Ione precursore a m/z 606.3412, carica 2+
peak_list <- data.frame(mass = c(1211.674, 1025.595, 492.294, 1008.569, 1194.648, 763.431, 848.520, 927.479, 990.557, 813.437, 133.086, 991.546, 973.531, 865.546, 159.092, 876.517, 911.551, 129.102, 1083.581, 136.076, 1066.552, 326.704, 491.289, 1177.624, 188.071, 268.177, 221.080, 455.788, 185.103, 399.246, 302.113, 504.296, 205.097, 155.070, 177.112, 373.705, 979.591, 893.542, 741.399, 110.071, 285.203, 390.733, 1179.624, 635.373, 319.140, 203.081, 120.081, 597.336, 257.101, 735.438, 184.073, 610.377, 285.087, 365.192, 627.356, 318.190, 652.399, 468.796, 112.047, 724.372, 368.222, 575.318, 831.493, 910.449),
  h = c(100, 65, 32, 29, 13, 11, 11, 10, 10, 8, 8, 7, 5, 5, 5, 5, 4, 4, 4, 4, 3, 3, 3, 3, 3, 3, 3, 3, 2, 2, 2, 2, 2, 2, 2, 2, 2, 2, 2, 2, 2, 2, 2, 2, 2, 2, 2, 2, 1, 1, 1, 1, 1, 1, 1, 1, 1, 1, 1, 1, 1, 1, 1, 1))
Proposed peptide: KRNPRQINW
Probability correct: 99%
Modifications: none
Calculated mass: 1210.6683 Da
Precursor mass error: -0.4 ppm
Share of listed intensity explained: 45%
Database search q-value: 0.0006
Protein match: Large ribosomal subunit protein eL24 (RPL24, P83731)
Position in protein: 43-51
Protein's organism: Homo sapiens
Identified fragments: 159.092 [W immonium] | 205.097 [y1+] | 268.177 [b2-NH3+] | 285.203 [b2+] | 302.113 [y2-NH3+] | 318.190 [b5-NH3++] | 319.140 [y2+] | 326.704 [b5++] | 390.733 [b6++] | 399.246 [b3+] | 504.296 [b8++] | 597.336 [prec-H2O++] | 635.373 [b5-NH3+] | 652.399 [b5+] | 763.431 [b6-NH3+] | 813.437 [y6+] | 865.546 [a7+] | 876.517 [b7-NH3+] | 893.542 [b7+] | 910.449 [y7-NH3+] | 927.479 [y7+] | 990.557 [b8-NH3+] | 1066.552 [y8-NH3+] | 1083.581 [y8+] | 1211.674 [prec+]

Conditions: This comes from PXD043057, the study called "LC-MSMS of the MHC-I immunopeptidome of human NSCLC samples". Sampled organism(s): Homo sapiens. Sample details: material: lung tumor tissue; clinical group: non-small cell lung carcinoma; extract: MHC class I immunoprecipitation (W6/32), eluted peptides. Proteolytic digestion was not part of the sample preparation. Instrument of acquisition: orbitrap.